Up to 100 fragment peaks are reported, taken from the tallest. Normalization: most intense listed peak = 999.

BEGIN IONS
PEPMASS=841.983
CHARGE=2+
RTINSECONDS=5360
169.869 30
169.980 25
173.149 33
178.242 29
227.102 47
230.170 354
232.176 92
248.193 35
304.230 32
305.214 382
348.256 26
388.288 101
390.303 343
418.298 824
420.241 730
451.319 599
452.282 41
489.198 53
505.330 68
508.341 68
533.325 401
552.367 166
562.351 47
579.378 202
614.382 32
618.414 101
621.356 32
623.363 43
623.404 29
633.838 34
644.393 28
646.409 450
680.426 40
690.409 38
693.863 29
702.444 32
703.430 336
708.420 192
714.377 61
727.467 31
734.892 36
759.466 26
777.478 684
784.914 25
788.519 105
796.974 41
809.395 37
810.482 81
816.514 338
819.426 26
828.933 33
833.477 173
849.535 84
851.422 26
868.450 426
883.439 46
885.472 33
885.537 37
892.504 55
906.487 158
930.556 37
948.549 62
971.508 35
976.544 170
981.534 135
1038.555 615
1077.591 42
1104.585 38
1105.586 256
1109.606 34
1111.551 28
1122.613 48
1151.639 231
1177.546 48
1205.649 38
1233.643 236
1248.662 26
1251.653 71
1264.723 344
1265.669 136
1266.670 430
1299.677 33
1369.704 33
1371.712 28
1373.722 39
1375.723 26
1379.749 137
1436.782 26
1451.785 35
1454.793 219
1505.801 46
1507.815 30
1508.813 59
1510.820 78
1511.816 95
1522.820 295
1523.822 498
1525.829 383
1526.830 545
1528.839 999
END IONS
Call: (tmtpro)-IPEFDPGATK(tmtpro)
Conf.: 99%
Next best: none
Mods: a TMTpro tag on the N-terminus and a TMTpro tag on K10; Intensity explained: 24%; From protein: REST corepressor 3 (RCOR3, Q9P2K3); Protein's organism: Homo sapiens; Precursor neutral mass: 1681.951 Da; Residues the ladder does not order: P2-E3
Interpreted peaks:
mz,ion
451.319,y1
552.367,y2
623.404,y3
680.426,y4
777.478,y5
892.504,y6
1265.669,y9
418.298,b1
644.393,b3
906.487,b5
759.466,y5-H2O
390.303,a1
833.477,precursor-NH3++
489.198,PEFD internal
305.214,intact tag
Probable second peptide in the scan: (tmtpro)-FFDANYDGK(tmtpro) [z=2] - y2 508.341, y3 623.363, b3 714.377, y6 971.508, b7 1177.546

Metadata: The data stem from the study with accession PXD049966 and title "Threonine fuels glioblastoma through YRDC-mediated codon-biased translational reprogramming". organism=Homo sapiens. Sample details: strain: GSC456; material: glioblastoma stem cells; health: glioblastoma; fraction: 04. The enzyme used for digestion was trypsin. Peptides were fragmented with HCD and the spectra were recorded on Orbitrap Fusion Lumos.